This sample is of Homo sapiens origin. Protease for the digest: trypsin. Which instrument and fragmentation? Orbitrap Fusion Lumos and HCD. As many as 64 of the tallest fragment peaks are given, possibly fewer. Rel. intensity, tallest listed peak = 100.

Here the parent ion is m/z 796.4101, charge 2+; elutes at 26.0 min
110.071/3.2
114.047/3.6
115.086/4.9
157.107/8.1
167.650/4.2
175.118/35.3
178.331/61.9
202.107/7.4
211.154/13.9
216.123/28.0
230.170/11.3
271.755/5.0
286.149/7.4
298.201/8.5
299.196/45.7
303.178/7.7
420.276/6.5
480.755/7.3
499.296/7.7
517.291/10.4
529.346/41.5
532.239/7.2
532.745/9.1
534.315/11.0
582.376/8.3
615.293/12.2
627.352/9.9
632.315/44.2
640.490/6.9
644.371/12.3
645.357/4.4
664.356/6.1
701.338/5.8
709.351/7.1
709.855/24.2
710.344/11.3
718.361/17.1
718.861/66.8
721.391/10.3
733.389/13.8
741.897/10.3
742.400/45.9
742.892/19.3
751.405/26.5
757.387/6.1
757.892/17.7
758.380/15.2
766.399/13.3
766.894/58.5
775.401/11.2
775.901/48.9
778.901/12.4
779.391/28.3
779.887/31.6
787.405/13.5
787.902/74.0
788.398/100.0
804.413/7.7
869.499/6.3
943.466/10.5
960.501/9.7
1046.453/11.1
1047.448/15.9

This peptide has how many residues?
Its length is 12 residues.

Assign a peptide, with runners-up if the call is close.
RVFNDC[Carbamidomethyl]RDIIQR
Confidence in the match: secure

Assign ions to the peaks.
157.11 (y1-H2O), 175.12 (y1), 286.15 (y2-NH3), 303.18 (y2), 480.76 (y7++), 517.29 (b4), 529.35 (y4), 532.24 (b8++), 532.75 (b8++ isotope), 615.29 (b5-NH3), 627.35 (y5-NH3), 632.32 (b5), 644.37 (y5), 709.35 (b11++), 718.36 (y11++), 787.41 (parent-H2O++), 787.90 (parent-NH3++), 788.40 (parent-NH3++ isotope), 943.47 (y7-NH3), 960.50 (y7), 1046.45 (b8-NH3)

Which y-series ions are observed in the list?
y1, y2, y4, y5, y7 and y11.